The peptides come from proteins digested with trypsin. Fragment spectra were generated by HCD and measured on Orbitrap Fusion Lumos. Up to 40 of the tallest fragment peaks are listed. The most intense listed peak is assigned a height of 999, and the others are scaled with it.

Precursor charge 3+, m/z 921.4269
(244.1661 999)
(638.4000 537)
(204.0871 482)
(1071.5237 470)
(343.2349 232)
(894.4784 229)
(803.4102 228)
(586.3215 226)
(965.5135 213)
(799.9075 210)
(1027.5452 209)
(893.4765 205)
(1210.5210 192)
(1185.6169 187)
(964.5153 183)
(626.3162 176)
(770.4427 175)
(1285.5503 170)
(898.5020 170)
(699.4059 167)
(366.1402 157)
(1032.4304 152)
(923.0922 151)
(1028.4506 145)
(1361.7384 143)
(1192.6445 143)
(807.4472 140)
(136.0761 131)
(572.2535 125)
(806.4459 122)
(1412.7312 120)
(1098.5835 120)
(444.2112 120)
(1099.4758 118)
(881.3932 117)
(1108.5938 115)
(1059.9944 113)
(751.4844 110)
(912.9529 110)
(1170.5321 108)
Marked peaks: 244.1661 y2 +PK, 343.2349 y3 +V, 586.3215 y5 +NE, 699.4059 y6 +L, 770.4427 y7 +A, 898.5020 y8 +Q, 1027.5452 y9 +E, 1098.5835 y10 +A, 1185.6169 y11 +S, 1028.4506 b9, 1170.5321 b11 +AA, 1285.5503 b12 +D, 572.2535 b6-17, 136.0761 imm. Y
Peptide candidates:
1. FANANAEYFAADYESAEQALNEVPK (0.99)
PTMs: none
Formula: C123H176N30O43
Calculated monoisotopic mass: 2761.2508 Da
Precursor mass error: +2.9 ppm
Bonds covered: 12 of 24
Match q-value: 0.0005
Measured neutral mass: 2761.259 Da